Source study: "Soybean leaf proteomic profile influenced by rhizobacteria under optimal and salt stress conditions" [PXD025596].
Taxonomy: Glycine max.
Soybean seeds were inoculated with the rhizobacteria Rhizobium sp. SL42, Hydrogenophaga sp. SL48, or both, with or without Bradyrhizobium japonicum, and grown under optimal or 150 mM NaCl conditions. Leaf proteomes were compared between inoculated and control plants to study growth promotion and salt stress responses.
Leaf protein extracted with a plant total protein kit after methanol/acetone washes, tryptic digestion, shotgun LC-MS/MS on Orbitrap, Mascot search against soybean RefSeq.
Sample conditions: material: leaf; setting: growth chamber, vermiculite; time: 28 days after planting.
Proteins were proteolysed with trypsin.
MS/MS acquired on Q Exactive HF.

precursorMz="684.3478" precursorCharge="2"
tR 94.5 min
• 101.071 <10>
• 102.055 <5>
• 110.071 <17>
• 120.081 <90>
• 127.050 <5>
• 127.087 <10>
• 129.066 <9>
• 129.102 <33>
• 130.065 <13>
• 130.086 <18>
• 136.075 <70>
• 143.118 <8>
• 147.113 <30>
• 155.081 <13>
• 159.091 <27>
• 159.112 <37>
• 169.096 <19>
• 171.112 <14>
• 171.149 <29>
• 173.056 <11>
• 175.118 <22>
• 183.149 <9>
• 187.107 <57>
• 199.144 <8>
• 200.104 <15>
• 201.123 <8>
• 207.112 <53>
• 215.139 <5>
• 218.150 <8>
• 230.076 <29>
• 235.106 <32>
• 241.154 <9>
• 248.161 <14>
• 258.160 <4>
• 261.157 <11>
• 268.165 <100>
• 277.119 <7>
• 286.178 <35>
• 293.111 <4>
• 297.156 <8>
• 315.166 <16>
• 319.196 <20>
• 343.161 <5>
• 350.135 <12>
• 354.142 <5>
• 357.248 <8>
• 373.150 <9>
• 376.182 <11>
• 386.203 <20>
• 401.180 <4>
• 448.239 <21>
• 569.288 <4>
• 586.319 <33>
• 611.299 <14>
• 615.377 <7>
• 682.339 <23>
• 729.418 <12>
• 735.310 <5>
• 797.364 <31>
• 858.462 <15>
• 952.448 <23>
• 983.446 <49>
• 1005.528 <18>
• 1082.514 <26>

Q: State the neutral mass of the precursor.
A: Multiplying (m/z − 1.00728) by 2 gives a neutral mass of 1366.681 Da.

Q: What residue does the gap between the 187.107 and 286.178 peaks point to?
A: For a gap of 99.071, the match is valine (V), with residue mass 99.068.

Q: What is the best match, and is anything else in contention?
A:
* VSVVWDAYEATK, almost certain

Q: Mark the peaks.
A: 102.055 = imm(E); 129.102 = y1-H2O; 130.086 = y1-NH3; 136.075 = imm(Y); 147.113 = y1; 159.091 = imm(W); 159.112 = a2; 169.096 = b2-H2O; 171.149 = int VV-CO; 187.107 = b2; 199.144 = int VV; 207.112 = int AY-CO; 235.106 = int AY; 248.161 = y2; 268.165 = b3-H2O; 286.178 = b3; 293.111 = int YE; 319.196 = y3; 350.135 = int DAY; 373.150 = int WDA; 401.180 = int VWD; 448.239 = y4; 611.299 = y5; 682.339 = y6; 797.364 = y7; 983.446 = y8; 1082.514 = y9

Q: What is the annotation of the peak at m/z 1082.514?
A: The peak at m/z 1082.514 belongs to y9, i.e. the last 9 residues (VWDAYEATK), charge 1+.